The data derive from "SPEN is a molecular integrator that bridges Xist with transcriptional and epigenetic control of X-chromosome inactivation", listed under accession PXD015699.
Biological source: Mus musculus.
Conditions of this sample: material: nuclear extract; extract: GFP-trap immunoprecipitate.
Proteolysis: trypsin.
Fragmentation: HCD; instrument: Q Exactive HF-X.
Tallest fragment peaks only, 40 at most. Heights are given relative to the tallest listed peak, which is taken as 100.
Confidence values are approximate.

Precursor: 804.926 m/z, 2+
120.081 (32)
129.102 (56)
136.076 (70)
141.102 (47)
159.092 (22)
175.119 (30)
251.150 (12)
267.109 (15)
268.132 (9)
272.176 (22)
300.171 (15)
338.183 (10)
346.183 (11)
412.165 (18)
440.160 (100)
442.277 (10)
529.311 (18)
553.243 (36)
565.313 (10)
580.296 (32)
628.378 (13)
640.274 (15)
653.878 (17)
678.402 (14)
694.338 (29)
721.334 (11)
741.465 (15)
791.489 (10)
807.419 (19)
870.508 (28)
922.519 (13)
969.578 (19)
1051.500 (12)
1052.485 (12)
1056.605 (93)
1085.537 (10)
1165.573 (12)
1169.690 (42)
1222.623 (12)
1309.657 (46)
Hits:
1. (ac)-MEHLSVELVSGPLR (near certain, 99%)
PTMs: acetylation on the N-terminus | Elemental formula: C70H117N19O22S | Theoretical neutral mass: 1607.8341 Da | Share of listed intensity explained: 49% | Backbone bonds with an ion: 10 of 13 | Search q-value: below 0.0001 | Protein match: Midasin (Mdn1, A2ANY6) | Position in protein: 1-14 | Observed mass: 1607.837 Da
Fragment assignments: b3 = 440.160 | y10 = 1056.605 | y11 = 1169.690 | b4 = 553.243 | y1 = 175.119 | y8 = 870.508 | y9 = 969.578 | a3 = 412.165 | y5 = 529.311 | y12++ = 653.878 | EH internal = 267.109 | y7 = 741.465 | b5 = 640.274 | y6 = 628.378 | HL internal = 251.150 | b6-H2O = 721.334 | y4 = 442.277 | HLS internal = 338.183